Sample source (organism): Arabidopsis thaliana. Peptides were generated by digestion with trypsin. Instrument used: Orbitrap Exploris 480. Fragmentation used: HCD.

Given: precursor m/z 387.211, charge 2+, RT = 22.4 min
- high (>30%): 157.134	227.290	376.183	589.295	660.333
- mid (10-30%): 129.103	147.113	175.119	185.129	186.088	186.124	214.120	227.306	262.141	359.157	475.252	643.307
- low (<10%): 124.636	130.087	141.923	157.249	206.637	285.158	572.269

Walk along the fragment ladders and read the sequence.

A precursor at m/z 387.211 with charge 2+ means a neutral mass of 772.407 Da.

Stepping through the y ions from the C-terminus, beginning from water plus a proton (19.018):
y1 147.113: +128.095 = K
y2 262.141: +115.028 = D
y3 376.183: +114.042 = N
y4 475.252: +99.069 = V
y5 589.295: +114.043 = N
y6 660.333: +71.038 = A
Subtract the last y ion from the whole peptide (MH+): 113.08 = L/I

The peptide that matches is IANVNDK, with a calculated mass of 772.408 Da. The steps do not tell L from I, so the letters chosen there are not shown by the ladders.

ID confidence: firm, 99%
Fragment annotation: y1+ (147.113); y2+ (262.141); y3+ (376.183); y4+ (475.252); y5+ (589.295); y6+ (660.333); b2+ (185.129); y1-H2O+ (129.103); y1-NH3+ (130.087); y3-NH3+ (359.157); y5-NH3+ (572.269); y6-NH3+ (643.307); a2+ (157.134); int AN (186.088); int NV-CO (186.124); int NV (214.120); int ANV (285.158)